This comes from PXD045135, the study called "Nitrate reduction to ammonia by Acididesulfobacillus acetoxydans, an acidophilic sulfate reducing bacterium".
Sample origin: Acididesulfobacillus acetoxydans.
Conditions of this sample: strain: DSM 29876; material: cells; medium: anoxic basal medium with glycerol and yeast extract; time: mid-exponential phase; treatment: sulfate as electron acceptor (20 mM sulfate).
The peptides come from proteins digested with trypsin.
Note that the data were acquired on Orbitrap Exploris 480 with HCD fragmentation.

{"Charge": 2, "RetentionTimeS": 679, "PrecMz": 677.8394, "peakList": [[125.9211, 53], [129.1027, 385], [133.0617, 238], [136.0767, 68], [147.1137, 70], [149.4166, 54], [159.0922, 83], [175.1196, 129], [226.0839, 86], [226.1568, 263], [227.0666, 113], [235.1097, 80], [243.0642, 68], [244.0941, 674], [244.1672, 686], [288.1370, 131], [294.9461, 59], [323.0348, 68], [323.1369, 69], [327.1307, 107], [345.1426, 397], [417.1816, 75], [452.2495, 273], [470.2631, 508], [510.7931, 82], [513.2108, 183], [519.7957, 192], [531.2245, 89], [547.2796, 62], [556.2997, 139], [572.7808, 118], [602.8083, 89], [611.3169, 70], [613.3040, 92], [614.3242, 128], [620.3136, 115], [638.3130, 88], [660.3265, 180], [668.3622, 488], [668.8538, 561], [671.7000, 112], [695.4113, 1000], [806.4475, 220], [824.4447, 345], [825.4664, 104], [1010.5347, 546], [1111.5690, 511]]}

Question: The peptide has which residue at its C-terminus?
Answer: The residue is lysine (K).

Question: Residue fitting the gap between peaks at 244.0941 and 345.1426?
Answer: The spacing of 101.0485 matches threonine (T), whose residue mass is 101.0477.

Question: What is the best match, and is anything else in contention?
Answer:
1. DQTWEPKPEPK, probability 99%

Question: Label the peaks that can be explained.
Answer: 695.4113 y6, 244.1672 y2, 244.0941 b2, 1010.5347 y8, 470.2631 y4, 345.1426 b3, 129.1027 y1-H2O, 452.2495 y4-H2O, 226.1568 y2-H2O, 806.4475 y7-H2O, 513.2108 b4-H2O, 556.2997 y9²⁺, 288.1370 TW internal, 227.0666 b2-NH3, 327.1307 b3-H2O, 531.2245 b4, 226.0839 b2-H2O, 159.0922 imm. W, 417.1816 TWE internal, 611.3169 y10-H2O²⁺, 147.1137 y1

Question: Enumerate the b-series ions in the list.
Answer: b2, b3 and b4.

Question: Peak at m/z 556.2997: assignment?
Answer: m/z 556.2997 is assigned as y9²⁺, that is, the last 9 residues (TWEPKPEPK), charge 2+.